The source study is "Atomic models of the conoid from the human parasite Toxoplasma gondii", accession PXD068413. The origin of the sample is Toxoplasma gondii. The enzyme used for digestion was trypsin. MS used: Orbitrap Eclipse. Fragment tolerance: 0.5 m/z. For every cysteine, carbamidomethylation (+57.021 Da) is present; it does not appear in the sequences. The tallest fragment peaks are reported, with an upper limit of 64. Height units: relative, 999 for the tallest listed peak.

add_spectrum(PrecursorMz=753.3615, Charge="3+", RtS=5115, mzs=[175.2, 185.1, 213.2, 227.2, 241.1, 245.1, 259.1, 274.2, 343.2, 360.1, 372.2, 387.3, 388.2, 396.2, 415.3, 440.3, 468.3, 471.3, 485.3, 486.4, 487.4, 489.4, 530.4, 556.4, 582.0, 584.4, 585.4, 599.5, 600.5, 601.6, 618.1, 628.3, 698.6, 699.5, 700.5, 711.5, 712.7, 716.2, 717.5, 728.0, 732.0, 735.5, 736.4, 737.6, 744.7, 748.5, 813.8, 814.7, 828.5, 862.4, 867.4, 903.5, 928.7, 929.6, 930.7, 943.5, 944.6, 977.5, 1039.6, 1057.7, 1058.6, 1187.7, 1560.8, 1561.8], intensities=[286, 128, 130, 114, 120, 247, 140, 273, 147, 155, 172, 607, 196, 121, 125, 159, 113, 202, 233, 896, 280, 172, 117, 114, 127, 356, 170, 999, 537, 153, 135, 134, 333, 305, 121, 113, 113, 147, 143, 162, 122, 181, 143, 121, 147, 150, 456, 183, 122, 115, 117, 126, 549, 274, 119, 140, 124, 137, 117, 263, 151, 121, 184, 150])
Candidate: LGGDAAVDEDEEEDDVLVLVR
Confidence: 99%
Next best: n/a
Molecular formula: C94H152N24O40 | Monoisotopic mass: 2257.0598 Da | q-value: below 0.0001 | Source protein: NUP210 Ig-like domain-containing protein (TGME49_297745, S8GJZ6)
Annotation:
mz,ion
175.2,y1 +R
274.2,y2 +V
387.3,y3 +L
486.4,y4 +V
599.5,y5 +L
698.6,y6 +V
813.8,y7 +D
928.7,y8 +D
1057.7,y9 +E
716.2,y12++ +DEE
343.2,b4
485.3,b6 +AA
584.4,b7 +V
828.5,b9 +DE
943.5,b10 +D
1039.6,y9-H2O
396.2,b5-H2O
556.4,a7
388.2,y3 isotope
487.4,y4 isotope
585.4,b7 isotope
814.7,y7 isotope
929.6,y8 isotope
1058.6,y9 isotope